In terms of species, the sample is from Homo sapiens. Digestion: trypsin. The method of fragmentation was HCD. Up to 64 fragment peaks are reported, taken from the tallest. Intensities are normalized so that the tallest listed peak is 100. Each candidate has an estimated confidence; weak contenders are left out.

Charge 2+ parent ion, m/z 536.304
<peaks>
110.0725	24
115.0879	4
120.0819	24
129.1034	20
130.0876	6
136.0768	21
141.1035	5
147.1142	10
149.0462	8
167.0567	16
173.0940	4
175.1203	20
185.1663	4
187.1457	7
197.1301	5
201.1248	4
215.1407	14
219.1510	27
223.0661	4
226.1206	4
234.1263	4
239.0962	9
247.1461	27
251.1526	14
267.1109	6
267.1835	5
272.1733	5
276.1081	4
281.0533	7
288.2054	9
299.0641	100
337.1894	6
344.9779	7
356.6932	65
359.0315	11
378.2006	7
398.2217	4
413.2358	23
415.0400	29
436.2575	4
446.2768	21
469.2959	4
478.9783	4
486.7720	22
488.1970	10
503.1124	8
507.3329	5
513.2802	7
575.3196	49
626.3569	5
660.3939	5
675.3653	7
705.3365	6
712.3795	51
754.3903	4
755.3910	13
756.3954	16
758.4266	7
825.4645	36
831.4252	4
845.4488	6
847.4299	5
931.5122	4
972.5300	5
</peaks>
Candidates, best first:
- VFLHEATVR [confident, 99%]
Modifications: none | Calculated mass: 1070.5873 Da | Bond coverage: 6 of 8 | From protein: Sterol regulatory element-binding protein 2 (SREBF2, Q12772) | Species: Homo sapiens | Order not fixed by the main ion series: A6-V8
Peak assignments:
| m/z | ion |
|---|---|
| 175.12 | y1 |
| 446.28 | y4 |
| 575.32 | y5 |
| 712.38 | y6 |
| 356.69 | y6^2 |
| 825.46 | y7 |
| 413.24 | y7^2 |
| 972.53 | y8 |
| 486.77 | y8^2 |
| 247.15 | b2 |
| 219.15 | a2 |
| 173.09 | internal-AT |
| 201.12 | internal-TV |
| 251.15 | internal-LH |
| 267.11 | internal-HE |
| 398.22 | internal-FLH |
| 110.07 | Imm-H |
| 120.08 | Imm-F |